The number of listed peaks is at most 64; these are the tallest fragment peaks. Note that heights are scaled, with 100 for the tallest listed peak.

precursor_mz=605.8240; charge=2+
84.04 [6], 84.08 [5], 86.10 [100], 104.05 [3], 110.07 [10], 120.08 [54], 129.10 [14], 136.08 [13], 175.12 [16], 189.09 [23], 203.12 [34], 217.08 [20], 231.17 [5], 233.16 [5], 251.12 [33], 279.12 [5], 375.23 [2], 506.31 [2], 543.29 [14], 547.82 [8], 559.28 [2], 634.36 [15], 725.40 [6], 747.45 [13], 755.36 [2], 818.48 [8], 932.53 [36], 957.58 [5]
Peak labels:
175.12: y1 +R
506.31: y4 +LFA
634.36: y5 +Q
747.45: y6 +L
818.48: y7 +A
932.53: y8 +N
279.12: b2 +FM
251.12: a2
84.04: imm. Q-NH3
86.10: imm. L/I
104.05: imm. M
120.08: imm. F
Possible sequences:
1. FMNALQLFAR 0.99
Formula: C56H87N15O13S
Share of listed intensity explained: 63%
Bonds covered: 6 of 9
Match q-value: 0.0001
Source protein: L-methionine gamma-lyase (mdeA, Q88NA4)
Residues: 328-337
Taxon: Pseudomonas putida

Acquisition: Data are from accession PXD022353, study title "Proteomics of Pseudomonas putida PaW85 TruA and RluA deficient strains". The sample was sourced from Pseudomonas putida KT2440. Sample conditions: strain: PaW85 (KT2440 isogenic); material: whole cells; genotype: rluA deletion; medium: M9 glucose + casamino acids; time: mid-log phase. Proteolytic enzyme: trypsin. These spectra were measured on LTQ Orbitrap XL.